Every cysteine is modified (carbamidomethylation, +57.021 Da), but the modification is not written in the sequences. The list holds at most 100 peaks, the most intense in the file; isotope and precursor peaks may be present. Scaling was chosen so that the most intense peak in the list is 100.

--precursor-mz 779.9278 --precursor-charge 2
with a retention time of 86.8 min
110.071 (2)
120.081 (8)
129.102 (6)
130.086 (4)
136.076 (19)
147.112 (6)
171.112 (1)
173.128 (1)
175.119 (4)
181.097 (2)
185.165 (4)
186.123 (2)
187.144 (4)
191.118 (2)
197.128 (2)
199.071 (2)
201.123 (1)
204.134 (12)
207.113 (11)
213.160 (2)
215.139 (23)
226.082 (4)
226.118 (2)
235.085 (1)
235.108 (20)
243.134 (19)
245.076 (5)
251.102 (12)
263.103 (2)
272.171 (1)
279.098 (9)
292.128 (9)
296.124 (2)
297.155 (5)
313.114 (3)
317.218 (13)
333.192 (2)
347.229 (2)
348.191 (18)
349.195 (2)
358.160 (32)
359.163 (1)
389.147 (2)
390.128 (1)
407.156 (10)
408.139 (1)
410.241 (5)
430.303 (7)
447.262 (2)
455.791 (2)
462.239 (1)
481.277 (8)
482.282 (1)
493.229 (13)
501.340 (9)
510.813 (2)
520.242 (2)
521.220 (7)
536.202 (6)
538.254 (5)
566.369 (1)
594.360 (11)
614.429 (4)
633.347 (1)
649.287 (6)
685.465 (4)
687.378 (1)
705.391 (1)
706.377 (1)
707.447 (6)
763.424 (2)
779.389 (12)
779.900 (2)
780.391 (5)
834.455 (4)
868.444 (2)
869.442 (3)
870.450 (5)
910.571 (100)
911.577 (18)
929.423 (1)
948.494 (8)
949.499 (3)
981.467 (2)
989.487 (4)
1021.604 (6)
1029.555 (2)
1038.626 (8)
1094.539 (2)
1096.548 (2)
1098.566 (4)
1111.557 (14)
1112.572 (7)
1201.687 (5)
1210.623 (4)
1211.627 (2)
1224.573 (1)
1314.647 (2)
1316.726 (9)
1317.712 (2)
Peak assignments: 147.112 is y1 +K | 204.134 is y2 +G | 317.218 is y3 +L | 430.303 is y4 +I | 501.340 is y5 +A | 614.429 is y6 +L | 685.465 is y7 +A | 910.571 is y9 +PQ | 455.791 is y9^2+ | 1038.626 is y10 +Q | 1201.687 is y11 +Y | 1316.726 is y12 +D | 243.134 is b2 +IE | 358.160 is b3 +D | 521.220 is b4 +Y | 649.287 is b5 +Q | 129.102 is y1-H2O | 130.086 is y1-NH3 | 186.123 is y2-H2O | 1021.604 is y10-NH3 | 1111.557 is b10-H2O | 215.139 is a2 | 493.229 is a4 | 171.112 is int LG | 226.118 is int QP | 245.076 is int ED | 251.102 is int DY-CO | 279.098 is int DY | 292.128 is int YQ | 297.155 is int PQA | 390.128 is int EDY-H2O | 407.156 is int DYQ | 408.139 is int EDY | 410.241 is int PQAL | 481.277 is int PQALA | 536.202 is int EDYQ | 594.360 is int PQALAI | 136.076 is Imm-Y | 359.163 is b3 iso1 | 482.282 is int PQALA iso1 | 911.577 is y9 iso1
Top hit: IEDYQPQALAILGK - confident
Monoisotopic mass: 1557.8403 Da
Intensity explained: 68%
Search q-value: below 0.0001
Source protein: G/U mismatch-specific DNA glycosylase (mug, Q8XAN4)
Location: 96-109
Protein's organism: Escherichia coli
Observed mass: 1557.841 Da

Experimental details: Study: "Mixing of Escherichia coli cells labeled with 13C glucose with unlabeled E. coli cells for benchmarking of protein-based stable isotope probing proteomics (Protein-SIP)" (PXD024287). Taxon: Escherichia coli. Recorded for this sample: strain: K-12; material: cell pellet; medium: M9 minimal medium with glucose. Protease for the digest: trypsin. MS/MS on Q Exactive Plus, fragmentation by HCD.